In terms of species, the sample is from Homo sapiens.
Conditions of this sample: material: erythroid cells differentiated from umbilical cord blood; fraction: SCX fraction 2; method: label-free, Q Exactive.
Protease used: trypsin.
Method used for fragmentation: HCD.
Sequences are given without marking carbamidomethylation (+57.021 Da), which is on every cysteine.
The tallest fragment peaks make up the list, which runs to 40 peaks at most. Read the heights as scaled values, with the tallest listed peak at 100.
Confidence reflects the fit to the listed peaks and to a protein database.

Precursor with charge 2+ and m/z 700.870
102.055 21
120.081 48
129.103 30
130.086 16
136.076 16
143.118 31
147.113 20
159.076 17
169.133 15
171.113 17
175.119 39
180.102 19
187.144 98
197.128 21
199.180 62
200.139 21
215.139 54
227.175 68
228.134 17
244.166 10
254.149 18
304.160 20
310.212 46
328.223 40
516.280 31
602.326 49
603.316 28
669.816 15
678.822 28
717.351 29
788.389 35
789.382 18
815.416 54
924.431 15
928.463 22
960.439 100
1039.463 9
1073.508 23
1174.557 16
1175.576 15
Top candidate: LLTIGDAN(+0.98)GEIQR (favoured, 80%); or LLTIGDANGEIQ(+0.98)R (outside chance, 15%)
The doubt is over which residue is modified.
Precursor neutral mass: 1399.725 Da
Peaks accounted for (top candidate): 102.06 is E immonium, 143.12 is internal IG-CO, 171.11 is internal IG, 175.12 is y1, 187.14 is internal LT-CO, 197.13 is internal LT-H2O, 199.18 is a2, 215.14 is internal LT, 227.18 is b2, 310.21 is b3-H2O, 328.22 is b3, 602.33 is y5, 717.35 is y6, 788.39 is y7, 960.44 is y9